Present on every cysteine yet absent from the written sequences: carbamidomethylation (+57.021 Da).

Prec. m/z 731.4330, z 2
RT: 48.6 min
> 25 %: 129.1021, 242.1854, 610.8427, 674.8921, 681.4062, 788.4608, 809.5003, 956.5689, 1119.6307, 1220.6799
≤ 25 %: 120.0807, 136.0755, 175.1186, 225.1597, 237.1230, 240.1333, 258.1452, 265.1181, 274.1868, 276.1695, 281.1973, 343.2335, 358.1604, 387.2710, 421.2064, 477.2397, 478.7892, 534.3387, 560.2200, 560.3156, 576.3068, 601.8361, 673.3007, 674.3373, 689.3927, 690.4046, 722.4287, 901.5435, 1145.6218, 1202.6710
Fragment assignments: 175.1186 [y1], 274.1868 [y2], 387.2710 [y3], 534.3387 [y4], 681.4062 [y5], 809.5003 [y6], 956.5689 [y7], 478.7892 [y7^2], 1119.6307 [y8], 560.3156 [y8^2], 1220.6799 [y9], 610.8427 [y9^2], 674.8921 [y10^2], 242.1854 [b2], 343.2335 [b3], 1202.6710 [y9-18], 601.8361 [y9-18^2], 225.1597 [b2-17], 722.4287 [prec-18^2], 237.1230 [int(TY-28)], 265.1181 [int(TY)], 276.1695 [int(FK)], 120.0807 [imm. F], 136.0755 [imm. Y]
Top hit: LKTYFKFFIVR
Chance of being right: 0.99
Monoisotopic mass: 1460.8544 Da
Precursor mass error: -2.0 ppm
Bonds covered: 10 of 10

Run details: The sample is from Homo sapiens. The proteins were cleaved with trypsin. For these spectra the fragmentation method was HCD.